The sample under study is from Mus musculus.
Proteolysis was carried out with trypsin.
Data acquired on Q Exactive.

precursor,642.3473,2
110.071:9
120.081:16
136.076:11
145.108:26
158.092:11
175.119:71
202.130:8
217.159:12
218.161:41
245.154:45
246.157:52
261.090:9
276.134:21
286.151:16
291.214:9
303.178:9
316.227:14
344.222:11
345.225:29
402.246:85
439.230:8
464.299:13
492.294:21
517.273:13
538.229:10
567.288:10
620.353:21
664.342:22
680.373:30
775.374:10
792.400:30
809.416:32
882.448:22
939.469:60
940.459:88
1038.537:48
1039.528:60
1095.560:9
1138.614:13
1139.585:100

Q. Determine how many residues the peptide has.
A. Length: 9 residues.

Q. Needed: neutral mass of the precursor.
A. 1282.680 Da, i.e. (m/z − 1.00728) × 2.

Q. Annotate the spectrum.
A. y1 = 175.119 | y2 = 303.178 | y3 = 402.246 | y4 = 517.273 | y5 = 664.342 | y6 = 792.400 | y7 = 939.469 | y8 = 1038.537 | b1 = 246.157 | b2 = 345.225 | b3 = 492.294 | b4 = 620.353 | b6 = 882.448 | y1-NH3 = 158.092 | y2-NH3 = 286.151 | y6-NH3 = 775.374 | a1 = 218.161 | a3 = 464.299 | internal-FQ = 276.134 | internal-FQFD = 538.229 | imm(F) = 120.081 | cleaved tag = 145.108

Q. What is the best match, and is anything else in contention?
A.
#1 (+144.10)-TVFQFDVQR | high, 99%